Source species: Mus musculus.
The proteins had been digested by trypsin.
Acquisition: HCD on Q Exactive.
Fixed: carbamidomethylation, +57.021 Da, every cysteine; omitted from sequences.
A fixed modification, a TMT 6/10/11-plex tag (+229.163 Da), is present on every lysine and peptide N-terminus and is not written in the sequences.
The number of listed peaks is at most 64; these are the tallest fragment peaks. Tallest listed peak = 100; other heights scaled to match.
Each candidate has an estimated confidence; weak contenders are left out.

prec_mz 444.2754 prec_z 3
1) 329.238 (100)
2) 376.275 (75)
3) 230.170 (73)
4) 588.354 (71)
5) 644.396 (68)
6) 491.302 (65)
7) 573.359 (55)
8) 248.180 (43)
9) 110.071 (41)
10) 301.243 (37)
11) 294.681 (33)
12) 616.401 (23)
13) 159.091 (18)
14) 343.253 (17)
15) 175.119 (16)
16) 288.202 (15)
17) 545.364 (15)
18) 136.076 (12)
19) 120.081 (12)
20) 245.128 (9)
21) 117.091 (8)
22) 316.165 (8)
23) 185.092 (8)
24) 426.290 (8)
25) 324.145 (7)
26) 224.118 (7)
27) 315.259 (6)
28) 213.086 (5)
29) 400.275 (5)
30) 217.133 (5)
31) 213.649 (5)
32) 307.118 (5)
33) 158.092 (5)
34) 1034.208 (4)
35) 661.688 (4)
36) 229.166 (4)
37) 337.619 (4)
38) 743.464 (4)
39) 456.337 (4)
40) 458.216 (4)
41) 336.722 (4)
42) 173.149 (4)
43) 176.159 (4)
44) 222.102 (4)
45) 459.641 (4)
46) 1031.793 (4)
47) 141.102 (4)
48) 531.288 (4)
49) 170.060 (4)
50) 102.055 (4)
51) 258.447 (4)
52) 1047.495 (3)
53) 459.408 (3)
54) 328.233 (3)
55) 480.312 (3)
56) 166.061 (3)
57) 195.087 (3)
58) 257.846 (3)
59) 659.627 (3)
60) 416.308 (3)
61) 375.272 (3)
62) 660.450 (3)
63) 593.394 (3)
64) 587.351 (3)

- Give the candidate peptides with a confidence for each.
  {"VPFAVPDK": "99%"}

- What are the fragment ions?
  immonium F 120.08 | internal PD-CO 185.09 | internal PD 213.09 | internal PF-CO 217.13 | tag ion 230.17 | internal PF 245.13 | y3++ 294.68 | a1 301.24 | internal PFA 316.17 | b1 329.24 | y1 376.28 | b2 426.29 | y2 491.30 | a3 545.36 | b3 573.36 | y3 588.35 | a4 616.40 | b4 644.40 | b5 743.46

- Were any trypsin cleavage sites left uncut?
  No missed sites.

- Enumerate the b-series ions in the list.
  b1, b2, b3, b4 and b5.